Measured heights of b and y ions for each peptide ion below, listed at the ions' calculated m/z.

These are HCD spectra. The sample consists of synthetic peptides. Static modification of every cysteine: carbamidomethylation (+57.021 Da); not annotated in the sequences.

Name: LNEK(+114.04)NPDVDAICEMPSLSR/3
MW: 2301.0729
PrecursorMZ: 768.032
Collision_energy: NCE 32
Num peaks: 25
175.119 11 y1
228.134 13 b2
262.151 5 y2
280.164 13 y5(2+)
357.177 7 b3
462.267 5 y4
463.222 4 b7(2+)
490.220 3 y8(2+)
559.320 91 y5
570.270 6 b9(2+)
582.281 3 y10(2+)
599.315 7 b4
605.789 6 b10(2+)
689.329 3 y12(2+)
690.360 38 y6
713.358 16 b5
819.403 42 y7
925.437 7 b7
979.434 100 y8
1024.506 7 b8
1092.518 21 y9
1163.555 10 y10
1210.570 18 b10
1278.582 11 y11
1323.654 5 b11

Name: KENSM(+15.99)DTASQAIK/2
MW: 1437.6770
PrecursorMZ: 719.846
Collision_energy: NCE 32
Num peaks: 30
147.113 100 y1
258.145 15 b2
260.197 69 y2
331.234 43 y3
372.188 15 b3
411.669 8 b7(2+)
447.187 15 b8(2+)
459.220 9 b4
459.293 13 y4
490.703 17 b9(2+)
534.255 3 y10(2+)
546.325 29 y5
554.732 19 b10(2+)
590.251 44 b11(2+)
606.255 7 b5
617.362 25 y6
646.793 3 b12(2+)
655.798 1 y12(2+)
718.409 51 y7
721.282 28 b6
822.330 15 b7
833.436 33 y8
893.367 33 b8
980.399 23 b9
1067.504 21 y10
1108.458 20 b10
1179.495 65 b11
1181.547 41 y11
1292.579 27 b12
1310.589 28 y12

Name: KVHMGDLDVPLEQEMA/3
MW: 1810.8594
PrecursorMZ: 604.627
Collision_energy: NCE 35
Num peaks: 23
221.095 95 y2
228.171 9 b2
334.663 8 b6(2+)
350.138 4 y3
365.230 15 b3
391.205 8 b7(2+)
448.718 69 b8(2+)
478.197 2 y4
496.270 11 b4
498.253 78 b9(2+)
546.779 75 b10(2+)
553.292 5 b5
603.321 53 b11(2+)
667.842 42 b12(2+)
731.872 30 b13(2+)
781.403 9 b7
796.393 22 b14(2+)
817.376 9 y7
896.429 55 b8
995.498 100 b9
1092.551 1 b10
1205.635 8 b11
1334.677 1 b12

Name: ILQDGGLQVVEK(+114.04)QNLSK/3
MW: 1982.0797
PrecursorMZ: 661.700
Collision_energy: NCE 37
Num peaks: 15
147.113 27 y1
227.175 30 b2
234.145 46 y2
347.229 19 y3
355.234 5 b3
461.272 45 y4
584.304 19 b6
589.330 48 y5
697.388 5 b7
825.446 8 b8
831.468 56 y6
960.511 84 y7
1059.579 100 y8
1158.648 49 y9
1286.706 17 y10

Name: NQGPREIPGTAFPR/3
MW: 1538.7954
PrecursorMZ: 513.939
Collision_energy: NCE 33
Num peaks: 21
175.119 5 y1
210.124 1 y3(2+)
243.109 13 b2
272.172 10 y2
300.130 2 b3
341.667 6 b6(2+)
373.203 28 y7(2+)
398.209 2 b7(2+)
419.240 14 y3
475.246 1 b9(2+)
490.277 20 y4
591.325 16 y5
620.844 11 y11(2+)
648.346 43 y6
649.354 100 y12(2+)
682.327 29 b6
713.383 5 y13(2+)
745.399 72 y7
795.411 29 b7
949.485 3 b9
987.526 1 y9

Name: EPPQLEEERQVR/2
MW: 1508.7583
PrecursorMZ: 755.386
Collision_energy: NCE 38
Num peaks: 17
175.119 23 y1
227.103 5 b2
274.187 4 y2
402.246 10 y3
408.720 1 y6(2+)
529.783 2 y8(2+)
558.347 7 y4
565.298 4 b5
642.339 33 y10(2+)
687.390 5 y5
690.865 100 y11(2+)
694.341 2 b6
816.432 2 y6
823.383 2 b7
945.475 4 y7
1058.559 4 y8
1283.670 9 y10

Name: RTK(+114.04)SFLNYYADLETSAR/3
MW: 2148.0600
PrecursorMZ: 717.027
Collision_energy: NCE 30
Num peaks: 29
175.119 6 y1
246.156 3 y2
258.156 2 b2
333.188 5 y3
367.701 1 b5(2+)
424.243 4 b6(2+)
434.236 24 y4
481.264 10 b7(2+)
500.294 3 b3
513.249 1 y9(2+)
562.796 24 b8(2+)
563.278 43 y5
587.326 5 b4
644.328 4 b9(2+)
676.362 37 y6
679.846 2 b10(2+)
734.394 12 b5
737.360 3 b11(2+)
791.389 62 y7
847.478 20 b6
862.427 100 y8
961.521 28 b7
1025.490 52 y9
1124.585 16 b8
1188.553 12 y10
1287.648 1 b9
1302.596 6 y11
1358.685 1 b10
1473.712 1 b11

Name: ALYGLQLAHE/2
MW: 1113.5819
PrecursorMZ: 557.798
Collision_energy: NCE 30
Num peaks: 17
148.060 2 y1
185.128 53 b2
285.119 49 y2
348.192 6 b3
355.695 8 y6(2+)
356.156 29 y3
405.213 12 b4
465.738 49 y8(2+)
469.241 31 y4
518.297 3 b5
522.280 3 y9(2+)
597.299 30 y5
646.356 7 b6
710.383 25 y6
767.405 100 y7
930.468 94 y8
1043.552 1 y9

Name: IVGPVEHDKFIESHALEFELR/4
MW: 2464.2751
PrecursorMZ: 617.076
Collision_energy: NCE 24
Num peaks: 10
213.160 13 b2
270.181 1 b3
288.203 3 y2
551.288 3 y9(2+)
693.357 1 y5
732.708 6 y18(3+)
751.715 100 y19(3+)
784.738 16 y20(3+)
806.441 3 y6
877.478 3 y7

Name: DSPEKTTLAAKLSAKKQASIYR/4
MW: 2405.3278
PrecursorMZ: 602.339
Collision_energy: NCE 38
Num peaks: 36
175.119 52 y1
203.066 19 b2
338.182 27 y2
433.248 21 y7(2+)
451.266 12 y3
464.949 6 y12(3+)
488.628 6 y13(3+)
497.296 20 y8(2+)
512.307 6 y14(3+)
532.814 10 y9(2+)
538.298 46 y4
550.002 6 y15(3+)
576.330 54 y10(2+)
583.684 5 y16(3+)
609.336 94 y5
617.367 8 y17(3+)
632.872 70 y11(2+)
658.304 7 b6
660.065 8 y18(3+)
696.920 36 y12(2+)
703.079 6 y19(3+)
707.383 9 b14(2+)
732.438 34 y13(2+)
735.430 6 y20(3+)
737.394 100 y6
767.957 31 y14(2+)
824.499 18 y15(2+)
865.489 66 y7
872.436 5 b8
875.023 19 y16(2+)
925.547 23 y17(2+)
989.594 5 y18(2+)
993.584 18 y8
1064.621 12 y9
1151.653 23 y10
1264.737 8 y11